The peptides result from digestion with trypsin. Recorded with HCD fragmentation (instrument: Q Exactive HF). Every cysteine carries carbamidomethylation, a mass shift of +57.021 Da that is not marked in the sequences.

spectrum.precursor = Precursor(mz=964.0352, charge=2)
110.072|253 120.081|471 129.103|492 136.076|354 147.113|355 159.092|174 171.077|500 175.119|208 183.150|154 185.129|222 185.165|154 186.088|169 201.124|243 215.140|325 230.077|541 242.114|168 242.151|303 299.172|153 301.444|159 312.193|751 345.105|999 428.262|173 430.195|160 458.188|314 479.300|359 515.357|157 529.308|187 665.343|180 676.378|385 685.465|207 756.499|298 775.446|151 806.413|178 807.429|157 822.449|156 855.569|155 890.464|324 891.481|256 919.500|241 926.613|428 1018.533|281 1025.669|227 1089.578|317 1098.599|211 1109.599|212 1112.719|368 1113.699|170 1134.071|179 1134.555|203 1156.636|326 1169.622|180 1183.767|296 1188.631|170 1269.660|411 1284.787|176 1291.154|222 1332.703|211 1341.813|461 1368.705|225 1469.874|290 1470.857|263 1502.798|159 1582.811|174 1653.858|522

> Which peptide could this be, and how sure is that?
{"NDDIQGTASVAVAGILAALK": 0.90}

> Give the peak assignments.
147.113 = y1+, 515.357 = y5+, 685.465 = y7+, 756.499 = y8+, 855.569 = y9+, 926.613 = y10+, 1025.669 = y11+, 1112.719 = y12+, 1284.787 = y14+, 1341.813 = y15+, 1469.874 = y16+, 230.077 = b2+, 345.105 = b3+, 458.188 = b4+, 129.103 = y1-H2O+, 430.195 = a4+, 242.151 = internal-AVA, 299.172 = internal-IQG

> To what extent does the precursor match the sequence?
The calculated m/z comes out at 964.0284, for an error of +7.1 ppm.